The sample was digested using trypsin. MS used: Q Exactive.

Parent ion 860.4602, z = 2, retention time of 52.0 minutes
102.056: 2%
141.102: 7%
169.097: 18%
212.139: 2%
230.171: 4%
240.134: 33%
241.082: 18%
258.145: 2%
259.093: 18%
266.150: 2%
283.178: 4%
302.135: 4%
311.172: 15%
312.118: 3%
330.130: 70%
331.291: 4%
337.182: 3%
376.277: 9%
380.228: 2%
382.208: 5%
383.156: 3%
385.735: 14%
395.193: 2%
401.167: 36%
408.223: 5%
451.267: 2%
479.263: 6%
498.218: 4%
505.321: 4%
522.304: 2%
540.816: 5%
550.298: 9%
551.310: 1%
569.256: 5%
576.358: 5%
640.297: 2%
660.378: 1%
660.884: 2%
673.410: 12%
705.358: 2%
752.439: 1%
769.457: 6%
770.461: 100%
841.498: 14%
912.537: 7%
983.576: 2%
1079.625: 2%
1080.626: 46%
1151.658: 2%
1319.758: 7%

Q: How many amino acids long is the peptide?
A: Length: 16 residues.

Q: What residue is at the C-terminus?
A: Lysine, K.

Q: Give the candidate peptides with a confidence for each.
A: [Acetyl]-SEAAPAAPAAAPPAEK[TMT6plex]
How sure: almost certain

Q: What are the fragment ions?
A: 770.461: y5, 330.130: b3, 1080.626: y9, 401.167: b4, 240.134: internal AAP, 169.097: internal AP, 259.093: b2, 241.082: b2-18, 311.172: internal AAPA, 841.498: y6, 673.410: y4, 376.277: y1, 1319.758: y12, 141.102: internal AP-28, 912.537: y7, 479.263: internal PAAPAA, 408.223: internal PAAPA, 540.816: y9^2+, 569.256: b6, 576.358: y3, 302.135: a3, 498.218: b5, 505.321: y2, 230.171: intact tag, 383.156: b4-18, 312.118: b3-18, 1151.658: y10, 640.297: b7, 102.056: a1, 395.193: internal PPAE, 660.884: y12^2+ M+1, 266.150: internal APP, 983.576: y8, 660.378: y12^2+

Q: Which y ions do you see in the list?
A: y1, y2, y3, y4, y5, y6, y7, y8, y9, y10 and y12.

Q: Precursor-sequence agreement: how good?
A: Calc. m/z 860.4594, error +1.0 ppm.

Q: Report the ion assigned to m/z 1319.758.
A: What appears at m/z 1319.758 is y12, namely the last 12 residues (PAAPAAAPPAEK), charge 1+.

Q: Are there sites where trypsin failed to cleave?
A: None.